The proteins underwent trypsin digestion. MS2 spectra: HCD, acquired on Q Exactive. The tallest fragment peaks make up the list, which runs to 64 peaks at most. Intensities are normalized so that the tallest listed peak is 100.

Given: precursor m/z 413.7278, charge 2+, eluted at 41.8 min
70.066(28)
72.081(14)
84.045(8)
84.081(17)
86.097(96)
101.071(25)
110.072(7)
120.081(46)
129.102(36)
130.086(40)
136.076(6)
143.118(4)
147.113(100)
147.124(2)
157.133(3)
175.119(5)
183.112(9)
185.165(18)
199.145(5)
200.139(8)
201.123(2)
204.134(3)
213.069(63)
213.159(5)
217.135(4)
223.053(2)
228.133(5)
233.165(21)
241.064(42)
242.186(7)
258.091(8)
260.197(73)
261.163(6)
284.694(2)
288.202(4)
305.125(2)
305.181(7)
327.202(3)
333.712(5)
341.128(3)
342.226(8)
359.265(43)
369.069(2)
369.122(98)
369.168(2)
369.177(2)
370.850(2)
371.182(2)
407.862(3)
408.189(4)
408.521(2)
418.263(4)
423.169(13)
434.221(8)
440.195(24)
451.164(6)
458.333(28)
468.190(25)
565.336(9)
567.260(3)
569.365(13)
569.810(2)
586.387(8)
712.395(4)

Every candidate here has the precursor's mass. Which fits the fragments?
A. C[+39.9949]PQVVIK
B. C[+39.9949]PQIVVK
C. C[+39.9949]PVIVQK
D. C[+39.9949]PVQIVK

Option: A; peptide: C[+39.9949]PQVVIK. A count of matched b and y ions gives 10 for A, 6 for B, 4 for C and 6 for D.

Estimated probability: 90%
Peak annotations: 70.066: imm P; 72.081: imm V; 84.045: imm Q-NH3; 84.081: imm K-NH3; 86.097: imm L/I; 101.071: imm Q; 129.102: y1-H2O; 130.086: y1-NH3; 147.113: y1; 185.165: int(VI-CO); 199.145: int(VV); 200.139: int(QV-CO); 213.069: a2; 213.159: int(VI); 223.053: b2-H2O; 228.133: int(QV); 241.064: b2; 242.186: y2-H2O; 260.197: y2; 327.202: int(QVV); 333.712: y6-NH3^2; 341.128: a3; 342.226: y6^2; 359.265: y3; 369.122: b3; 440.195: a4; 451.164: b4-NH3; 458.333: y4; 468.190: b4; 567.260: b5; 569.365: y5-NH3; 586.387: y5